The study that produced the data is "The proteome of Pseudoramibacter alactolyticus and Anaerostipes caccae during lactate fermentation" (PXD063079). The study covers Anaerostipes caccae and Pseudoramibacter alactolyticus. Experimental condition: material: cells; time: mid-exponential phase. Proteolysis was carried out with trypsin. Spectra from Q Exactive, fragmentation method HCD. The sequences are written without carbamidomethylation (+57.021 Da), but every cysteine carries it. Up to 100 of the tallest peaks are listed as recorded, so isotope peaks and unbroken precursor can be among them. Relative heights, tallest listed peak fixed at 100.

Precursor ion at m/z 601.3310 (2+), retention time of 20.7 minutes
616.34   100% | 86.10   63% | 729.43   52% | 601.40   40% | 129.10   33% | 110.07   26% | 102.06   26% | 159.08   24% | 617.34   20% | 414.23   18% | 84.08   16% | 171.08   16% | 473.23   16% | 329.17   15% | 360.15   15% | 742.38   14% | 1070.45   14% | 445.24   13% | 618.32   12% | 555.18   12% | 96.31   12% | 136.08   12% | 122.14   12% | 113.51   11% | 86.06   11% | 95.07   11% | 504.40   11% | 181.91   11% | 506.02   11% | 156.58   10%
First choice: TGSNILPATTAR
P(correct): 0.90
Other contenders: nothing close
Modifications: none; Molecular formula: C50H88N16O18; Monoisotopic mass: 1200.6463 Da; Share of listed intensity explained: 43%; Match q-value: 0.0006; Measured neutral mass: 1200.647 Da; Stretches of unproven order: T1-G2, S3-N4, P7-R12
Peak assignments:
- 86.10: immonium L/I
- 159.08: b2
- 360.15: b4
- 445.24: a5
- 473.23: b5
- 616.34: y6
- 729.43: y7